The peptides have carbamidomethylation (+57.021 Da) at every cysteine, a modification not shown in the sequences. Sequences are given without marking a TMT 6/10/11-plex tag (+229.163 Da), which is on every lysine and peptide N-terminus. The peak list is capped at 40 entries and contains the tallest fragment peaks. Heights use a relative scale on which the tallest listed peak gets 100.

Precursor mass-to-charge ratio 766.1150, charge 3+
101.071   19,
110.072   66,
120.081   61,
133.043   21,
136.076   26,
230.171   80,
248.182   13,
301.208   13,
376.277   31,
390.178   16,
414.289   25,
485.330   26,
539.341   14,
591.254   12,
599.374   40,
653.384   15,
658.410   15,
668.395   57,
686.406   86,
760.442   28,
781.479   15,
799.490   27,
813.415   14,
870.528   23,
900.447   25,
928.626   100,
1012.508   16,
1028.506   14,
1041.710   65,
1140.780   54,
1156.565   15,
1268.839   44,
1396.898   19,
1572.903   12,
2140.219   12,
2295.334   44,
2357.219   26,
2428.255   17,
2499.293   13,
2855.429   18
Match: KLLDLVQQSCNYK [99%]
Formula: C94[13C]12H177N22[15N]3O28S; Monoisotopic mass: 2295.3229 Da; Matched intensity: 47%; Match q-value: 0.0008; From protein: NHP2-like protein 1 (SNU13, P55769); Position in protein: 21-33; Protein's organism: Homo sapiens; Measured neutral mass: 2295.323 Da; Order not shown by the fragments: K1-D4
Annotated peaks:
928.626,b4+
230.171,whole tag
1041.710,b5+
1140.780,b6+
1268.839,b7+
376.277,y1+
760.442,precursor-NH3+++
136.076,imm. Y
900.447,y5+
133.043,imm. C(cam)
1396.898,b8+
101.071,imm. Q
653.384,y3+
1156.565,y7+
539.341,y2+
813.415,y4+
1028.506,y6+

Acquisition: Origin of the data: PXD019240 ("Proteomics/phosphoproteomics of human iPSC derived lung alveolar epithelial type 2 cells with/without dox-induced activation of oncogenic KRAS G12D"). The sample derives from Homo sapiens. Experimental condition: strain: iPSC line with NKX2-1 GFP and SFTPC tdTomato reporters; material: iPSC-derived alveolar epithelial type 2 cells; genotype: doxycycline-inducible KRAS G12D in AAVS1; extract: whole proteome; tmt mix: doxycycline vs vehicle. Peptides were generated by digestion with trypsin. Data were collected on Q Exactive HF-X. The peak lists were processed by MaxQuant, which moves fragments of known charge to their 1+ m/z.